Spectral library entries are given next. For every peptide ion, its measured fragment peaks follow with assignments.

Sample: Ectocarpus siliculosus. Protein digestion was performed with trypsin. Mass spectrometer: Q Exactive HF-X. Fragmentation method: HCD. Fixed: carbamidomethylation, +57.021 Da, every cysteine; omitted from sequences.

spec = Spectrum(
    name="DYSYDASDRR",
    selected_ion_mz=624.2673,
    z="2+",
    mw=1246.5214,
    Mz=[101.071, 102.056, 110.072, 112.087, 129.102, 130.087, 131.082, 136.076, 147.113, 159.077, 166.113, 175.119, 182.129, 183.113, 200.139, 210.123, 211.107, 216.000, 228.134, 230.114, 230.150, 241.082, 248.161, 249.124, 251.103, 259.092, 279.098, 288.135, 302.662, 306.144, 313.210, 319.197, 331.220, 339.167, 340.151, 348.119, 349.187, 350.219, 359.240, 366.129, 376.219, 377.182, 413.215, 460.218, 477.269, 478.229, 485.224, 566.754, 587.285, 604.314, 606.328, 615.289, 616.260, 618.321, 675.341, 702.312, 762.373, 865.378, 877.465, 891.413, 952.413, 1005.472, 1006.505, 1020.459],
    intensity=[91, 301, 185, 120, 992, 86, 107, 247, 246, 98, 145, 669, 255, 446, 617, 215, 195, 106, 239, 108, 97, 140, 529, 108, 687, 209, 286, 95, 673, 132, 96, 122, 573, 104, 170, 129, 135, 135, 200, 226, 407, 172, 146, 202, 131, 147, 171, 999, 102, 104, 378, 911, 97, 170, 463, 116, 630, 89, 133, 340, 162, 143, 288, 616],
    ion=["", "", "", "R-17 immonium", "", "", "", "Y immonium", "", "", "", "y1", "", "", "", "", "", "", "", "", "", "", "", "", "a2", "", "b2", "", "y5^2+", "", "y2-18", "", "y2", "", "", "b3-18", "", "", "", "b3", "", "", "", "", "", "", "y8^2+", "y9^2+", "y5-17", "y5", "", "", "", "", "", "y6-17", "", "y7-17", "", "", "y8-17", "", "", ""]
)
Est. probability: 0.99

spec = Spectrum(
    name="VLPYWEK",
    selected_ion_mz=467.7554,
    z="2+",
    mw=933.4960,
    Mz=[70.066, 72.081, 81.071, 84.045, 84.081, 86.097, 87.056, 88.040, 102.055, 102.092, 110.072, 112.087, 120.081, 123.117, 129.102, 130.087, 136.076, 143.094, 143.118, 145.050, 147.113, 155.082, 157.097, 159.077, 159.092, 166.159, 171.126, 175.119, 177.102, 183.149, 184.133, 185.165, 186.124, 187.071, 191.081, 193.139, 202.107, 206.081, 213.160, 216.123, 233.092, 233.129, 233.165, 234.123, 245.150, 251.103, 261.123, 276.154, 279.097, 284.186, 284.683, 312.714, 325.722, 361.679, 392.245, 420.756, 447.203, 462.234, 485.283, 513.788, 563.322, 576.245, 625.297, 722.352],
    intensity=[443, 655, 97, 69, 248, 821, 74, 90, 106, 144, 63, 59, 445, 421, 300, 103, 351, 129, 68, 64, 181, 46, 51, 55, 71, 57, 73, 268, 138, 70, 96, 808, 68, 62, 49, 73, 439, 49, 193, 49, 57, 127, 71, 65, 56, 999, 193, 55, 246, 107, 133, 51, 47, 335, 48, 380, 82, 149, 117, 714, 566, 62, 81, 192],
    ion=["P immonium", "V immonium", "", "E-18 immonium", "K-17 immonium", "L/I immonium", "", "", "E immonium", "", "", "", "", "", "y1-18", "y1-17", "Y immonium", "", "", "", "y1", "", "", "", "W immonium", "", "", "", "", "", "", "a2", "", "", "", "", "", "", "b2", "", "", "", "", "", "", "", "", "y2", "", "", "", "", "", "y5^2+", "", "", "int(PYW)", "y3", "", "", "", "int(PYWE)", "y4", "y5"]
)
Est. probability: 0.95

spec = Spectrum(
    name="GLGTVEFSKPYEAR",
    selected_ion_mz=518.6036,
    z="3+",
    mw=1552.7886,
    Mz=[110.072, 120.081, 123.117, 129.103, 130.087, 136.076, 143.118, 147.113, 149.045, 159.076, 167.056, 169.097, 171.113, 173.129, 175.119, 185.165, 187.108, 201.123, 215.103, 229.118, 240.135, 246.156, 256.093, 258.145, 264.168, 281.051, 299.062, 323.674, 344.977, 355.161, 373.171, 387.187, 402.702, 415.037, 436.230, 440.258, 458.271, 460.215, 499.259, 509.754, 534.233, 551.258, 559.287, 563.781, 635.315, 640.416, 646.341, 664.341, 668.410, 683.341, 692.349, 721.362, 757.368, 763.411, 775.392, 781.494, 822.411, 824.380, 850.442, 888.468, 919.430, 937.439, 997.510, 1126.559],
    intensity=[67, 117, 54, 250, 124, 124, 635, 99, 70, 93, 61, 128, 134, 67, 113, 117, 211, 63, 323, 61, 115, 107, 72, 64, 74, 71, 341, 85, 61, 98, 71, 87, 53, 91, 365, 91, 220, 88, 54, 52, 64, 999, 74, 61, 320, 107, 353, 161, 386, 53, 163, 308, 68, 54, 74, 99, 354, 82, 139, 60, 70, 241, 81, 52],
    ion=["", "F immonium", "", "", "", "Y immonium", "a2", "", "", "", "", "", "b2", "", "y1", "", "", "", "", "", "int(GTV-18)", "y2", "", "int(GTV)", "", "", "", "", "", "", "", "int(GTVE)", "", "", "", "", "", "", "y8^2+", "", "", "", "", "y9^2+", "y5", "", "", "", "", "y12-18^2+", "y12^2+", "", "", "y6", "", "", "", "", "y7", "", "", "", "y8", "y9"]
)
Est. probability: 0.99

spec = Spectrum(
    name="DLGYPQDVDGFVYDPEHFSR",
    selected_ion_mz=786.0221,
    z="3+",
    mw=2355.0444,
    Mz=[165.076, 169.061, 173.092, 175.120, 185.165, 186.087, 193.097, 198.123, 199.180, 201.090, 201.123, 213.160, 215.139, 226.119, 229.118, 243.134, 244.166, 262.151, 286.140, 315.130, 341.145, 386.690, 392.215, 409.218, 412.219, 421.207, 440.214, 449.200, 507.240, 534.253, 546.278, 555.239, 606.311, 612.259, 636.622, 647.335, 705.381, 731.341, 759.329, 772.373, 794.407, 836.415, 842.376, 843.396, 858.394, 887.400, 897.404, 909.432, 954.433, 989.479, 1021.475, 1050.464, 1072.477, 1136.490, 1149.531, 1187.547, 1188.557, 1245.547, 1288.577, 1353.622, 1389.615, 1468.653, 1502.708, 1682.743],
    intensity=[112, 69, 97, 111, 71, 183, 132, 74, 57, 126, 630, 62, 59, 224, 553, 67, 115, 75, 710, 141, 349, 137, 83, 81, 83, 116, 170, 69, 84, 255, 136, 230, 101, 75, 144, 114, 109, 72, 106, 999, 114, 85, 74, 57, 86, 178, 79, 91, 407, 60, 100, 312, 70, 104, 190, 88, 93, 64, 91, 180, 115, 162, 92, 86],
    ion=["", "", "", "y1", "", "", "", "int(PQ-28)", "", "", "a2", "", "", "int(PQ)", "b2", "", "", "y2", "b3", "", "int(PQD)", "y6^2+", "", "y3", "", "a4", "int(PQDV)", "b4", "", "", "y4", "int(PQDVD)", "", "int(PQDVDG)", "", "", "", "", "", "y6", "", "", "", "", "", "y7", "", "", "y16^2+", "", "", "y8", "", "", "y9", "", "", "", "b12-18", "y11", "", "y12", "", "y14"]
)
Est. probability: 0.99